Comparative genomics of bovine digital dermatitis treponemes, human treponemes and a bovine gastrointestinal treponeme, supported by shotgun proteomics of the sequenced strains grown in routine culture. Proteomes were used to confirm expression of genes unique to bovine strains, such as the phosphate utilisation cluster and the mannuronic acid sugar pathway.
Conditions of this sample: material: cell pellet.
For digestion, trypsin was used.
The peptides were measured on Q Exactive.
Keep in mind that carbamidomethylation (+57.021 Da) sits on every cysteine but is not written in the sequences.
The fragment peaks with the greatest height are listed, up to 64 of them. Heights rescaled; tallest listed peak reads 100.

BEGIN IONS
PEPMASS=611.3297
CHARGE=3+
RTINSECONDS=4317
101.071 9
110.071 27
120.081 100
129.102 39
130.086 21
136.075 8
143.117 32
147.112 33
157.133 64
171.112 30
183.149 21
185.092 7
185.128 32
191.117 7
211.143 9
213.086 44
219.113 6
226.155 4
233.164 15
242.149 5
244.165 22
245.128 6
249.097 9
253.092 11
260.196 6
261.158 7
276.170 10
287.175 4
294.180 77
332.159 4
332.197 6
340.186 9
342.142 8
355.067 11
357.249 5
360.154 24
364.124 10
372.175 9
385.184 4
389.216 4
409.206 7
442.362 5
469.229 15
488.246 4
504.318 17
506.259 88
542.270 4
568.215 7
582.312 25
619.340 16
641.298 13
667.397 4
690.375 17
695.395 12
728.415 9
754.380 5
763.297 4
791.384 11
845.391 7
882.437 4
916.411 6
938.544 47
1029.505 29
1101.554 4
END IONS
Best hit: LAFIQHDFGIALPDFK
Conf.: high, 99%
Not ruled out: none found
Molecular formula: C89H130N20O22 | Theoretical neutral mass: 1830.9669 Da | Precursor mass error: +0.2 ppm | Source protein: Beta sliding clamp (HMPREF9195_00790, A0AA87TFA2) | Protein positions: 177-192 | Precursor neutral mass: 1830.967 Da
Assigned peaks: 101.071 (immonium Q); 110.071 (immonium H); 120.081 (immonium F); 129.102 (y1-H2O); 130.086 (y1-NH3); 143.117 (int(GI-CO)); 147.112 (y1); 157.133 (a2); 171.112 (int(GI)); 183.149 (int(LP-CO)); 185.092 (int(PD-CO)); 185.128 (b2); 191.117 (int(AF-CO)); 211.143 (int(LP)); 213.086 (int(PD)); 219.113 (int(AF)); 233.164 (int(FI-CO)); 242.149 (int(IQ)); 253.092 (int(HD)); 261.158 (int(FI)); 276.170 (y2-H2O); 294.180 (y2); 332.197 (b3); 360.154 (int(PDF)); 389.216 (int(FIQ)); 409.206 (y3); 488.246 (y4-H2O); 506.259 (y4); 619.340 (y5); 690.375 (y6); 1029.505 (b9)